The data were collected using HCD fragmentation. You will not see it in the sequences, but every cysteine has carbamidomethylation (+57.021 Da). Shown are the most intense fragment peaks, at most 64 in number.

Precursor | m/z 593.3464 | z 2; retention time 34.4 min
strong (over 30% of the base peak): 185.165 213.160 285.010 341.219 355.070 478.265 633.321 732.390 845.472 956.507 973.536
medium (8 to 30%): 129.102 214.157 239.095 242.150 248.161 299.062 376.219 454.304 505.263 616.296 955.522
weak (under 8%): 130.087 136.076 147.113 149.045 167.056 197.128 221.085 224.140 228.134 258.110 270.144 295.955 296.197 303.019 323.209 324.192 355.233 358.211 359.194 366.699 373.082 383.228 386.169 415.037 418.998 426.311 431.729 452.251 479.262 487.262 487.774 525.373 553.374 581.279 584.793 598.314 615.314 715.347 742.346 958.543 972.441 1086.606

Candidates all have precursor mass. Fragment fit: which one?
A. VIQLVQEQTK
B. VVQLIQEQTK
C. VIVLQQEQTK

Option: A; peptide: VIQLVQEQTK. Series b and y, matched ions: 13 for A, 7 for B and 10 for C.

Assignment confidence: near certain
Marked peaks:
y1-18 129.102
y1-17 130.087
y1 147.113
a2 185.165
b2 213.160
internal IQ-28 214.157
internal VQ 228.134
internal IQ 242.150
y2 248.161
internal QE 258.110
b3-18 323.209
b3-17 324.192
b3 341.219
internal IQL 355.233
y3-18 358.211
y3-17 359.194
y6^2 366.699
y3 376.219
internal QEQ 386.169
a4 426.311
b4 454.304
y8-18^2 478.265
y4 505.263
a5 525.373
b5 553.374
y5-18 615.314
y5-17 616.296
y5 633.321
y6 732.390
y7 845.472
y8-18 955.522
y8-17 956.507
y8 973.536